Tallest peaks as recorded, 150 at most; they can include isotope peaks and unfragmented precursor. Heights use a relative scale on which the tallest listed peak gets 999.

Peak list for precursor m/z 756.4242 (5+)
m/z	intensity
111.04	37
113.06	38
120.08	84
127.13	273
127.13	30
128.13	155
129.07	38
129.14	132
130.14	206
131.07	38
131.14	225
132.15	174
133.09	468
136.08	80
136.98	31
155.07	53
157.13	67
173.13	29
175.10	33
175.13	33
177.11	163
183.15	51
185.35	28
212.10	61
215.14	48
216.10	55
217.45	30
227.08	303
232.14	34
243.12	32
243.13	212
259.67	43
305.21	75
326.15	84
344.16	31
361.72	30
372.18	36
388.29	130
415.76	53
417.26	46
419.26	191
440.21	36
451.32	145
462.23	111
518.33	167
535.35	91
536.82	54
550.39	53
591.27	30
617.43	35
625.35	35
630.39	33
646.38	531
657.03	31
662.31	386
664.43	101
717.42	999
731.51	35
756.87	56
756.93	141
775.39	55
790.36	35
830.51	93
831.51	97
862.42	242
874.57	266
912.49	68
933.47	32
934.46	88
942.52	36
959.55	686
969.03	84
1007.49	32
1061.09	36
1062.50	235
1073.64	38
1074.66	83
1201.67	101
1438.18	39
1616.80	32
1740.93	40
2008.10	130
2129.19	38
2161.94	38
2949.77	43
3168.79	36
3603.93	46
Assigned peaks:
127.13: reporter ion
127.13: reporter ion
128.13: reporter ion
129.14: reporter ion
130.14: reporter ion
131.14: reporter ion
132.15: reporter ion
215.14: internal LE-CO
216.10: internal QS
232.14: y2
243.13: internal LE
305.21: whole tag
344.16: y3-NH3
372.18: internal EIE
419.26: b1
462.23: y4
518.33: b2
591.27: y5
617.43: internal ALK[TMTpro]
646.38: b3
662.31: y6
717.42: b4
775.39: y7
830.51: b5
831.51: b5 isotope
862.42: y8
912.49: y14++
933.47: y9
942.52: b6-NH3
959.55: b6
969.03: y15++
1061.09: y17++
1062.50: y10
1201.67: b8
2008.10: y16
3603.93: b28
Proposed sequence: [TMTpro]-NVQALEIELQSQLALK[TMTpro]Q[Deamidated]SLEASLAETEGR
Certainty: very likely
Elemental formula: C151[13C]14H279N39[15N]4O56 | Bonds covered: 20 of 28 | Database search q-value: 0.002 | Protein: Keratin, type I cytoskeletal 10 (KRT10, P13645) | Protein positions: 371-399 | Species: Homo sapiens | Neutral mass: 3777.085 Da | Order not shown by the fragments: I7-E8, L9-Q12, K16-L19, T26-E27

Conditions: The sample is from Rattus norvegicus. The peptides come from proteins digested with trypsin. Measurements were performed with Orbitrap Exploris 480 as the instrument. Processing: isotope clusters collapsed and converted to charge 1; other peaks left as measured.